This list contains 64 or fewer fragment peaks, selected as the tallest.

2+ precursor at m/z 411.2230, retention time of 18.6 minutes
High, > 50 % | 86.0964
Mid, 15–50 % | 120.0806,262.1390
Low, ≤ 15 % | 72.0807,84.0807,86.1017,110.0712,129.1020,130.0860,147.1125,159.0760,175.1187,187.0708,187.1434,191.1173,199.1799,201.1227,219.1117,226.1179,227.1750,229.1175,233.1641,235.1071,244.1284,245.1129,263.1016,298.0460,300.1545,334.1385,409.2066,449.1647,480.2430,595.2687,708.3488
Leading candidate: ILDAFDK
Certainty: firm, 99%
Modified residues: none
Elemental formula: C38H60N8O12
Mass error: -2.0 ppm
Share of listed intensity explained: 93%
Cleavages seen: 6 of 6
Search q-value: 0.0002
Species: Homo sapiens
Residues the ladder does not order: none
Ion assignments:
147.1125	y1
262.1390	y2
409.2066	y3
480.2430	y4
595.2687	y5
708.3488	y6
227.1750	b2
129.1020	y1-H2O
130.0860	y1-NH3
244.1284	y2-H2O
245.1129	y2-NH3
199.1799	a2
159.0760	internal-DA-CO
187.0708	internal-DA
191.1173	internal-AF-CO
201.1227	internal-LD-CO
219.1117	internal-AF
229.1175	internal-LD
235.1071	internal-FD-CO
263.1016	internal-FD
300.1545	internal-LDA
334.1385	internal-DAF
449.1647	internal-DAFD
84.0807	imm(K-NH3)
86.0964	imm(L/I)
120.0806	imm(F)

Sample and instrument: Material from Homo sapiens was analysed. Conditioned media from leader and follower cultures; label-free LC-MS/MS proteomics on Orbitrap Fusion Lumos, searched against human UniProtKB/Swiss-Prot. Experimental condition: material: conditioned medium; strain: leader subpopulation. Proteins were proteolysed with trypsin. The measurements used Thermo Orbitrap Fusion Lumos Tribrid as the mass spectrometer and HCD for fragmentation.